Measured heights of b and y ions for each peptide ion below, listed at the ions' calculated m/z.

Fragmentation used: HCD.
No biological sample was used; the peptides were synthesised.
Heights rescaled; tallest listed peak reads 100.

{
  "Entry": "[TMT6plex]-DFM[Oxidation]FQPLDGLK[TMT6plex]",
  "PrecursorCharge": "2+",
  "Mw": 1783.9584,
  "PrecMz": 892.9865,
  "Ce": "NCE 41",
  "mz_values": [345.197, 376.276, 489.360, 492.266, 546.381, 639.301, 661.408, 774.492, 786.369, 871.545, 914.428, 999.604, 1146.672],
  "intensity_values": [83, 54, 10, 55, 100, 13, 19, 6, 6, 52, 5, 2, 3],
  "annotation": ["b1", "y1", "y2", "b2", "y3", "b3", "y4", "y5", "b4", "y6", "b5", "y7", "y8"]
}

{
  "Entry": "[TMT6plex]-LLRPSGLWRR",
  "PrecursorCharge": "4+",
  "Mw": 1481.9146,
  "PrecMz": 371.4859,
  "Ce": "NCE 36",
  "mz_values": [166.114, 175.119, 259.153, 291.168, 306.723, 315.695, 331.220, 343.202, 343.254, 344.206, 355.250, 380.896, 387.722, 398.766, 427.276, 436.248, 436.942, 456.338, 483.819, 514.299, 517.299, 570.841, 576.858, 612.439, 687.405, 774.437, 853.546, 871.490, 966.630],
  "intensity_values": [1, 100, 5, 6, 25, 3, 3, 3, 83, 10, 3, 12, 38, 9, 41, 81, 7, 35, 13, 2, 6, 4, 6, 1, 3, 5, 3, 3, 2],
  "annotation": ["y2^2", "y1", "y3^2", "y7^3", "b3^2", "y4^2", "y2", "y8^3", "b1", "y5^2", "b4^2", "y9^3", "y6^2", "b5^2", "b6^2", "y7^2", "b9^3", "b2", "b7^2", "y8^2", "y3", "y9^2", "b8^2", "b3", "y5", "y6", "b6", "y7", "b7"]
}

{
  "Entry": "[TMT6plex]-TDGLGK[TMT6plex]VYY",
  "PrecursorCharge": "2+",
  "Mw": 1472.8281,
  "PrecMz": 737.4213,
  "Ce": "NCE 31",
  "mz_values": [331.218, 446.245, 503.266, 515.818, 565.353, 616.350, 646.884, 673.372, 801.471, 858.492, 971.576, 1028.598, 1030.630, 1143.625],
  "intensity_values": [15, 100, 8, 43, 70, 15, 85, 7, 8, 22, 11, 93, 3, 21],
  "annotation": ["b1", "b2", "b3", "b6^2", "b7^2", "b4", "b8^2", "b5", "y4", "y5", "y6", "y7", "b6", "y8"]
}

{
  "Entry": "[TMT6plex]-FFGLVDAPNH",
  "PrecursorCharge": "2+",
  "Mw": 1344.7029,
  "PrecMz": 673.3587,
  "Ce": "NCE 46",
  "mz_values": [156.077, 270.120, 367.172, 377.239, 524.307, 581.328, 694.413, 793.481, 908.508, 979.545],
  "intensity_values": [100, 9, 7, 37, 17, 49, 34, 7, 33, 2],
  "annotation": ["y1", "y2", "y3", "b1", "b2", "b3", "b4", "b5", "b6", "b7"]
}

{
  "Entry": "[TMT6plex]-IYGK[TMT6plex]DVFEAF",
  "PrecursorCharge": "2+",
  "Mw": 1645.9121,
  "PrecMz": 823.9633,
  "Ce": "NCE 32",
  "mz_values": [166.086, 237.123, 343.254, 506.318, 518.316, 563.339, 567.850, 641.384, 705.905, 741.424, 1035.624, 1084.588, 1134.692, 1141.609, 1281.761, 1304.672, 1410.803],
  "intensity_values": [3, 2, 17, 6, 68, 1, 23, 30, 100, 58, 4, 1, 2, 6, 1, 16, 1],
  "annotation": ["y1", "y2", "b1", "b2", "b5^2", "b3", "b6^2", "b7^2", "b8^2", "b9^2", "b5", "y7", "b6", "y8", "b7", "y9", "b8"]
}

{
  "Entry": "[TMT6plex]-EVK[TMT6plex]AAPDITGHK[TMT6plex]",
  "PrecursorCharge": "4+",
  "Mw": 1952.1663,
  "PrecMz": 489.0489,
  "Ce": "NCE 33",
  "mz_values": [257.171, 285.682, 336.206, 359.213, 376.276, 392.748, 408.273, 443.792, 479.310, 498.787, 513.335, 526.640, 570.356, 585.350, 641.892, 671.404, 692.416, 720.927],
  "intensity_values": [27, 15, 14, 1, 28, 15, 3, 6, 28, 2, 12, 2, 21, 100, 17, 8, 7, 11],
  "annotation": ["y2^2", "y3^2", "y4^2", "b1", "y1", "y5^2", "b3^2", "b4^2", "b5^2", "y7^2", "y2", "b11^3", "y3", "b7^2", "b8^2", "y4", "b9^2", "b10^2"]
}

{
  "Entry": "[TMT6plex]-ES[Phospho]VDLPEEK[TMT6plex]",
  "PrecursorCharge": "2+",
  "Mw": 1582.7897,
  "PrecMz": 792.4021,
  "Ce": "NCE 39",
  "mz_values": [359.213, 376.276, 505.318, 526.211, 634.361, 731.414, 740.307, 844.498, 853.391, 959.525, 1058.593],
  "intensity_values": [56, 54, 39, 5, 10, 100, 15, 40, 5, 11, 6],
  "annotation": ["b1", "y1", "y2", "b2", "y3", "y4", "b4", "y5", "b5", "y6", "y7"]
}

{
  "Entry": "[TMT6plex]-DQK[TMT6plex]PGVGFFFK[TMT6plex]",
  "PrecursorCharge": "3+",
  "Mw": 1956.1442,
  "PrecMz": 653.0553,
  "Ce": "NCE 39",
  "mz_values": [345.197, 376.276, 415.760, 464.287, 473.256, 492.798, 523.344, 542.332, 564.326, 570.843, 644.377, 670.413, 717.911, 742.955, 791.445, 806.984, 817.481, 830.514, 874.502, 973.571, 984.588, 1030.592, 1083.656, 1127.645, 1140.678, 1287.746],
  "intensity_values": [100, 74, 68, 6, 40, 55, 74, 45, 7, 63, 57, 57, 33, 17, 11, 27, 19, 24, 67, 17, 9, 13, 6, 79, 4, 4],
  "annotation": ["b1", "y1", "b3^2", "b4^2", "b2", "b5^2", "y2", "b6^2", "y8^2", "b7^2", "b8^2", "y3", "b9^2", "y9^2", "b10^2", "y10^2", "y4", "b3", "y5", "y6", "b5", "y7", "b6", "y8", "b7", "b8"]
}

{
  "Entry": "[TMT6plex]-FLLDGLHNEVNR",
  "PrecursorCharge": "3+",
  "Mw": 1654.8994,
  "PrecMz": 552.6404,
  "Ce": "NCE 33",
  "mz_values": [175.119, 289.162, 377.239, 384.691, 388.230, 441.233, 469.744, 490.323, 513.303, 517.273, 527.257, 570.324, 583.799, 603.407, 631.316, 634.845, 640.341, 684.380, 718.434, 741.401, 768.375, 775.455, 881.459, 888.539, 938.480, 1053.507, 1166.591],
  "intensity_values": [17, 6, 18, 100, 20, 8, 54, 41, 25, 30, 22, 16, 4, 29, 100, 15, 3, 3, 58, 3, 28, 63, 1, 44, 3, 8, 2],
  "annotation": ["y1", "y2", "b1", "y6^2", "y3", "y7^2", "y8^2", "b2", "b7^2", "y4", "y9^2", "b8^2", "y10^2", "b3", "y5", "b9^2", "y11^2", "b10^2", "b4", "b11^2", "y6", "b5", "y7", "b6", "y8", "y9", "y10"]
}

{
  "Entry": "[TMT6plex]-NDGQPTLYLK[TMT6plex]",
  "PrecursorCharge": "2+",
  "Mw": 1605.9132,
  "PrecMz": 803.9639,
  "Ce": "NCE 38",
  "mz_values": [344.213, 376.276, 459.240, 489.360, 516.262, 644.320, 652.423, 741.373, 765.507, 842.421, 866.555, 955.505, 963.608, 1118.568, 1148.688, 1231.652, 1263.715],
  "intensity_values": [31, 79, 87, 44, 35, 100, 43, 5, 16, 21, 5, 17, 55, 12, 11, 3, 2],
  "annotation": ["b1", "y1", "b2", "y2", "b3", "b4", "y3", "b5", "y4", "b6", "y5", "b7", "y6", "b8", "y8", "b9", "y9"]
}

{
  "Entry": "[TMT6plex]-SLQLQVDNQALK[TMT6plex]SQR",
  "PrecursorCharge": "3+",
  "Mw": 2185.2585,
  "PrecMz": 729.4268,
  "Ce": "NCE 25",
  "mz_values": [175.119, 317.202, 374.237, 390.210, 430.286, 430.779, 466.298, 530.327, 558.345, 587.349, 644.862, 671.429, 694.396, 747.467, 799.488, 814.968, 860.552, 878.997, 898.556, 899.035, 931.589, 935.539, 942.551, 1006.581, 1013.583, 1173.690, 1288.717],
  "intensity_values": [11, 6, 1, 4, 6, 2, 3, 3, 10, 100, 5, 6, 24, 3, 8, 7, 3, 6, 5, 8, 4, 7, 2, 13, 41, 3, 2],
  "annotation": ["y1", "b1", "y4^2", "y3", "b2", "y5^2", "y6^2", "y7^2", "b3", "y8^2", "y9^2", "b4", "y10^2", "y4", "b5", "y12^2", "y5", "y13^2", "b6", "b12^2", "y6", "y14^2", "b13^2", "b14^2", "b7", "y8", "y9"]
}

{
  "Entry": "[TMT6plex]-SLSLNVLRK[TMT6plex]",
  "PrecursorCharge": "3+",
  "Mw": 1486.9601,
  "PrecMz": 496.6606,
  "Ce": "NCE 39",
  "mz_values": [266.692, 317.202, 323.234, 372.768, 376.276, 429.790, 430.286, 486.332, 517.318, 529.848, 532.377, 556.853, 586.390, 630.402, 645.461, 744.445, 843.514, 858.572, 956.598, 971.656, 1058.688],
  "intensity_values": [7, 32, 9, 10, 100, 6, 27, 13, 92, 24, 5, 23, 31, 75, 3, 75, 19, 4, 5, 2, 3],
  "annotation": ["y2^2", "b1", "y3^2", "y4^2", "y1", "y5^2", "b2", "y6^2", "b3", "y7^2", "y2", "b8^2", "y8^2", "b4", "y3", "b5", "b6", "y5", "b7", "y6", "y7"]
}

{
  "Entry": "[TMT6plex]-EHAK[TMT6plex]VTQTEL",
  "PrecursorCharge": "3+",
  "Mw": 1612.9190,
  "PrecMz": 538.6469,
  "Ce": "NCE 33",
  "mz_values": [132.102, 248.639, 261.145, 284.158, 359.213, 362.192, 462.787, 490.251, 496.272, 512.321, 562.845, 567.309, 626.874, 677.398, 741.919],
  "intensity_values": [25, 9, 6, 6, 8, 9, 61, 2, 14, 100, 72, 2, 98, 47, 48],
  "annotation": ["y1", "b2^2", "y2", "b3^2", "b1", "y3", "b4^2", "y4", "b2", "b5^2", "b6^2", "b3", "b7^2", "b8^2", "b9^2"]
}